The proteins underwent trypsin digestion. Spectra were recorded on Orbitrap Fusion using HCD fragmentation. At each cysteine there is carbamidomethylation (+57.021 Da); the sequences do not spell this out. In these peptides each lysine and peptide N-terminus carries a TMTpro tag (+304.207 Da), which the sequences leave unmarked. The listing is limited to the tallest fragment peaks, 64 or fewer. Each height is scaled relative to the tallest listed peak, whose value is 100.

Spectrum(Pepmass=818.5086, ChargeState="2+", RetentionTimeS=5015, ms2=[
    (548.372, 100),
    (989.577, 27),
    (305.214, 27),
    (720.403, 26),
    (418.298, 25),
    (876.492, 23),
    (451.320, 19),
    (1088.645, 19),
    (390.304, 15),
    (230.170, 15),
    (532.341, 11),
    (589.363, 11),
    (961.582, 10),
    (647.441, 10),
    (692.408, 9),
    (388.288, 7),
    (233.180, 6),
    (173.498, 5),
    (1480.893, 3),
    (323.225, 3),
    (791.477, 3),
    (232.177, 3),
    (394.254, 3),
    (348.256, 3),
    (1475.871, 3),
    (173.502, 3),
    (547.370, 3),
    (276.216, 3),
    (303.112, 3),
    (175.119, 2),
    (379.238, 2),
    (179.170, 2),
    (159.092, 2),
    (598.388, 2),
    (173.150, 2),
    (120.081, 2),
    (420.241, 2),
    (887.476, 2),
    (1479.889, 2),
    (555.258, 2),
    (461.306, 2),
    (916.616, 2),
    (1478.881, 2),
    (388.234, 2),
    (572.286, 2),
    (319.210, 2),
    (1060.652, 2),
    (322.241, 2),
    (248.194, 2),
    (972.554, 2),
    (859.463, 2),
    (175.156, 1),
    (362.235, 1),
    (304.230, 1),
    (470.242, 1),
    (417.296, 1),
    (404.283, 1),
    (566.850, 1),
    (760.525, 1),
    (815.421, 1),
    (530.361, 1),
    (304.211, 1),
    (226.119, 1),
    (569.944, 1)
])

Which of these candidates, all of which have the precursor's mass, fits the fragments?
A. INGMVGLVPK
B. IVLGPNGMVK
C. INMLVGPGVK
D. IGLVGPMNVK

INGMVGLVPK, listed as A.

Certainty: secure
Assignments: NGM internal (303.112), whole tag (305.214), a1+ (390.304), b1+ (418.298), y1+ (451.320), y2-H2O+ (530.361), b2+ (532.341), y2+ (548.372), b3+ (589.363), y3+ (647.441), a4+ (692.408), b4+ (720.403), y4+ (760.525), b6-NH3+ (859.463), b6+ (876.492), y6+ (916.616), a7+ (961.582), b7-NH3+ (972.554), b7+ (989.577), a8+ (1060.652), b8+ (1088.645)